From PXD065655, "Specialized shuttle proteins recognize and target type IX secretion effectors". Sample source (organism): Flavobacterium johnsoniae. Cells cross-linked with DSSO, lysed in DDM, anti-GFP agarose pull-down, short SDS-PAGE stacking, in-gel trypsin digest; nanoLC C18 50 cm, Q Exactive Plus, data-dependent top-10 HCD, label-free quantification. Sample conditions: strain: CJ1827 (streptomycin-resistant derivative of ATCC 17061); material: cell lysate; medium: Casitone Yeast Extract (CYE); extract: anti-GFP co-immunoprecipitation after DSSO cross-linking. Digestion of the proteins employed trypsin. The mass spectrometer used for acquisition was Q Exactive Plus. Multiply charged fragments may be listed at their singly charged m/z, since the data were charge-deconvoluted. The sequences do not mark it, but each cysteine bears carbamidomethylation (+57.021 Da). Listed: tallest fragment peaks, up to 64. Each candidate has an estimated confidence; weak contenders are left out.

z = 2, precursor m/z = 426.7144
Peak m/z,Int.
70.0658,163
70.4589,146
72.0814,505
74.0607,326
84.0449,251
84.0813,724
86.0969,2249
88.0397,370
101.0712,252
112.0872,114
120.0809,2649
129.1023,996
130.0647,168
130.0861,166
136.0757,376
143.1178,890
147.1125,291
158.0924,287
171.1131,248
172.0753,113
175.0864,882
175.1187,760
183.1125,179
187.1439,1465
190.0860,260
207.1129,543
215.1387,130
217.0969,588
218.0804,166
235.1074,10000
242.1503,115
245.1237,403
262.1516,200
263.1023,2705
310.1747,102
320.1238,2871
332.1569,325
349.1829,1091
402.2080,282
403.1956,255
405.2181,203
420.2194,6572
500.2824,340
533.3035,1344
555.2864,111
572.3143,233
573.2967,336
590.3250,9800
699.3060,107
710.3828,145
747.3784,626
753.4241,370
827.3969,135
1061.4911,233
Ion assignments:
175.1187,y_1 +R
262.1516,y_2 +S
349.1829,y_3 +S
420.2194,y_4 +A
533.3035,y_5 +I
590.3250,y_6 +G
263.1023,b_2 +DF
320.1238,b_3 +G
158.0924,y_1-NH3
245.1237,y_2-NH3
332.1569,y_3-NH3
402.2080,y_4-H2O
403.1956,y_4-NH3
572.3143,y_6-H2O
573.2967,y_6-NH3
88.0397,a_1
235.1074,a_2
143.1178,int(GI-CO)
171.1131,int(GI)
242.1503,int(GIA)
86.0969,imm L/I
112.0872,imm R-NH3
120.0809,imm F
Peptide call: DFGIASSR
Conf.: firm
Error: +0.6 ppm | Intensity explained: 80% | Cleavages seen: 6 of 7 | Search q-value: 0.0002